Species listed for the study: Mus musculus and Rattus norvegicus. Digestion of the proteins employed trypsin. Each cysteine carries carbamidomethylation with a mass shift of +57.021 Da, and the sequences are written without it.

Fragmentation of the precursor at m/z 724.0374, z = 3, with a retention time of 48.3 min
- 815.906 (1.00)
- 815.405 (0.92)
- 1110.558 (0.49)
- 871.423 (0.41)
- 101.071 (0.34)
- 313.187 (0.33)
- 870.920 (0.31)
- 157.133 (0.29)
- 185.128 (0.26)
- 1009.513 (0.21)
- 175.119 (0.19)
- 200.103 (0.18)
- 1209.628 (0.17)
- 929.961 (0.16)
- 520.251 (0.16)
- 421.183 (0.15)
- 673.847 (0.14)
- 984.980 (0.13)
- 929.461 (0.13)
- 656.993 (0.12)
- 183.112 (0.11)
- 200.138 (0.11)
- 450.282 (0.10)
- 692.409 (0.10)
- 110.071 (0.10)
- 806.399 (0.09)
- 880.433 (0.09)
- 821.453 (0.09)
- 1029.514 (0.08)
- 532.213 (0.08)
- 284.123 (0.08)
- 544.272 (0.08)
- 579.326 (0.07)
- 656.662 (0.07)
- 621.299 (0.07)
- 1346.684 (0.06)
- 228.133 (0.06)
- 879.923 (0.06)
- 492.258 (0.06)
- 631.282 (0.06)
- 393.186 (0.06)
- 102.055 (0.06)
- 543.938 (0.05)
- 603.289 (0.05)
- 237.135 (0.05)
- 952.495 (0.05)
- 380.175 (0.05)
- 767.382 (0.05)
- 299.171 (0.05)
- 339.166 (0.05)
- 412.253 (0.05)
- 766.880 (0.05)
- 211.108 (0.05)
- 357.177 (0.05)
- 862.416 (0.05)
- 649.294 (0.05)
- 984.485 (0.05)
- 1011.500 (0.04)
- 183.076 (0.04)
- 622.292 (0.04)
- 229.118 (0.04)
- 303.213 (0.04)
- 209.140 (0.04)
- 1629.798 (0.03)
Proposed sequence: LAQVEPGEHVTGMELEFKR
Probability correct: 99%
Calculated monoisotopic mass: 2169.0888 Da | Precursor mass error: +0.7 ppm | Explained intensity: 87% | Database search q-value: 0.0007
What each peak is: 101.07: Imm-Q; 102.06: Imm-E; 110.07: Imm-H; 157.13: a2; 175.12: y1; 185.13: b2; 200.10: AQ internal; 200.14: QV-28 internal; 209.14: HV-28 internal; 211.11: VE-18 internal; 228.13: QV internal; 229.12: VE internal; 237.14: HV internal; 284.12: EPG internal; 299.17: AQV internal; 303.21: y2; 313.19: b3; 339.17: QVE-18 internal; 357.18: QVE internal; 412.25: b4; 421.18: PGEH internal; 450.28: y3; 520.25: PGEHV internal; 579.33: y4; 621.30: PGEHVT internal; 673.85: y11^2; 692.41: y5; 766.88: y13^2; 767.38: y13^2+i; 806.40: b8-18; 815.41: y14^2; 815.91: y14^2+i; 821.45: y6; 870.92: y15-18^2; 871.42: y15-18^2+i; 879.92: y15^2; 929.46: y16^2; 929.96: y16^2+i; 952.50: y7; 984.49: y17-18^2; 984.98: y17-17^2; 1009.51: y8; 1110.56: y9; 1209.63: y10; 1346.68: y11; 1629.80: y14